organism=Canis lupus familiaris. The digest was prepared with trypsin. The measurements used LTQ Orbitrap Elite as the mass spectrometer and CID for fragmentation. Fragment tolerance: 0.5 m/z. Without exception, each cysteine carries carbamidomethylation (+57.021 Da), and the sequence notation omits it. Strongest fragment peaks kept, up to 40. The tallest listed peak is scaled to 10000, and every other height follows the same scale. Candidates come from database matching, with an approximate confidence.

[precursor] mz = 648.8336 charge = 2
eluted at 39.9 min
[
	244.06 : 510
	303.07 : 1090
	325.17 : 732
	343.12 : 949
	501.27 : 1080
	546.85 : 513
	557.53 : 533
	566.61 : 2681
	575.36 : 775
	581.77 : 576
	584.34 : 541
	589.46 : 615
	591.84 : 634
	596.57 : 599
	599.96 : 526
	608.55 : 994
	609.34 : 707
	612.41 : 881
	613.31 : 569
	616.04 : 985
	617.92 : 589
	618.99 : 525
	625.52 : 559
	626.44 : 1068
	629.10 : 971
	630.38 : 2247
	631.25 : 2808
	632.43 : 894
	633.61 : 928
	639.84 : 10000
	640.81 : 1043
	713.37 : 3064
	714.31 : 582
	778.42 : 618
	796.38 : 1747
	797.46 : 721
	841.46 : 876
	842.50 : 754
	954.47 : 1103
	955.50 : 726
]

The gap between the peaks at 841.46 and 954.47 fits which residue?
The gap equals 113.01 and corresponds to leucine or isoleucine (L/I), which has a residue mass of 113.08.

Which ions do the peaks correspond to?
y2+ +HF 303.07, y4+ +TP 501.27, y6+ +PD 713.37, y7+ +K 841.46, y8+ +L 954.47, b2+ +EN 244.06, b3+ +V 343.12, b5+ +LK 584.34, b7+ +PD 796.38, b3-H2O+ 325.17, b7-H2O+ 778.42, prec-H2O++ 639.84, y6+ iso1 714.31, b7+ iso1 797.46, y8+ iso1 955.50

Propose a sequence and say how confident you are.
* ENVLKPDTPHF (prob. 0.99)

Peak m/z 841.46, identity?
The signal at m/z 841.46 is annotated y7+: the last 7 residues (KPDTPHF), charge 1+.